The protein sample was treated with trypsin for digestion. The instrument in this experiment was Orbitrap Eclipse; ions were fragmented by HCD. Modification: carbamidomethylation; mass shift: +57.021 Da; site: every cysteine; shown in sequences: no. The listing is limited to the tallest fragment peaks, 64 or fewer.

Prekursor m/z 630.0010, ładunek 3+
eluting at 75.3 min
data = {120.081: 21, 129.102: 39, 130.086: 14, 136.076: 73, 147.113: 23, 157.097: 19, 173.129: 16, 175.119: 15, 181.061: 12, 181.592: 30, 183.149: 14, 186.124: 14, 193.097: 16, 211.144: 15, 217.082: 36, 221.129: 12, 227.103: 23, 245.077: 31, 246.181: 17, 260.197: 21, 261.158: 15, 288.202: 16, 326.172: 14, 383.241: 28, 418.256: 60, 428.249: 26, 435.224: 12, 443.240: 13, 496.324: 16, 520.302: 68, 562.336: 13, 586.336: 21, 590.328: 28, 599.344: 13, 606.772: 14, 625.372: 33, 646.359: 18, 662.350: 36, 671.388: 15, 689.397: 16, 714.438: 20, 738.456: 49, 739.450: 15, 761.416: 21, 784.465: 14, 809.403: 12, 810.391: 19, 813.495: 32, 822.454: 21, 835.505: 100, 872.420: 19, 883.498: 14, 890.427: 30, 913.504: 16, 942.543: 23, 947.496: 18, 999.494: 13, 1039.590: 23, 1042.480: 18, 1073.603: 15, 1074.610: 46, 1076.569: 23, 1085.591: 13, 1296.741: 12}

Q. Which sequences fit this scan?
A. DEYGKPLSYPLEIHVK, probability 99%

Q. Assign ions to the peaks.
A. {"y(1)": 147.113, "y(2)": 246.181, "y(3)": 383.241, "y(4)": 496.324, "y(5)": 625.372, "y(6)": 738.456, "y(7)": 835.505, "y(7)^2+": 418.256, "y(9)": 1085.591, "y(14)^2+": 822.454, "b(2)": 245.077, "b(8)": 890.427, "y(1)-H2O": 129.102, "y(1)-NH3": 130.086, "b(8)-H2O": 872.420, "a(2)": 217.082, "internal PLEIH": 590.328, "internal PLEIHV": 689.397, "imm. Y": 136.076}

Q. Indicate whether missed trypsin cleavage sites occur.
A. There are none.

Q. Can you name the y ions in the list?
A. y1, y2, y3, y4, y5, y6, y7, y9 and y14.